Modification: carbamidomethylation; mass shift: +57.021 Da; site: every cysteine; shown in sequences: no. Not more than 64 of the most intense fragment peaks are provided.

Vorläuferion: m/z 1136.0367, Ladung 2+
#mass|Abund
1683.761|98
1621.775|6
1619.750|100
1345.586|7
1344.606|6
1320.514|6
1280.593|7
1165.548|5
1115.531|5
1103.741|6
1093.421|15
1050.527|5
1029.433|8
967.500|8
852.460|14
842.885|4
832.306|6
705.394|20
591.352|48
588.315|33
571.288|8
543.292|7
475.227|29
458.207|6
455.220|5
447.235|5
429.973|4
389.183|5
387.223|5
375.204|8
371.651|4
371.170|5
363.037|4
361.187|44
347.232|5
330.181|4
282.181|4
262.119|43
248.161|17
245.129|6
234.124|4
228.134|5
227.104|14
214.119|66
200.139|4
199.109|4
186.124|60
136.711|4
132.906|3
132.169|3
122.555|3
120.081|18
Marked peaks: 1683.761 (y(14)), 214.119 (b(2)), 186.124 (a(2)), 591.352 (y(5)), 361.187 (b(3)), 262.119 (int(FN)), 588.315 (b(5)), 475.227 (b(4)), 705.394 (y(6)), 120.081 (imm. F), 248.161 (y(2)), 227.104 (int(PE)), 852.460 (y(7)), 571.288 (b(5)-NH3), 375.204 (int(FNL)), 245.129 (int(PF)), 458.207 (b(4)-NH3), 228.134 (int(NL)), 1050.527 (y(9)-CH4SO), 447.235 (a(4)), 347.232 (y(3)), 1165.548 (y(10)-CH4SO), 200.139 (int(NL-CO)), 234.124 (int(FN-CO)), 199.109 (int(PE-CO))
Assignment: NVFNLPEIDDM[+15.9949]DFNPFVTK
Chance of being right: 99%
Modified residues: oxidation on M11; Calculated monoisotopic mass: 2270.0565 Da; Precursor mass error: +1.0 ppm; Explained intensity: 70%; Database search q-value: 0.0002; Residues the ladder does not order: N1-V2, P6-D12, P15-F16, T18-K19

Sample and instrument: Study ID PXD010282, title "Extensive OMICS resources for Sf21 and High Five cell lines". Species listed for the study: Spodoptera frugiperda and Trichoplusia ni. Sample conditions: strain: High Five; material: cells; extract: tryptic peptides, high pH reversed-phase prefractionated; method: MaxQuant Andromeda peak list, HCD FTMS. The protease here was trypsin. Note that fragments of known charge are reported as if singly charged.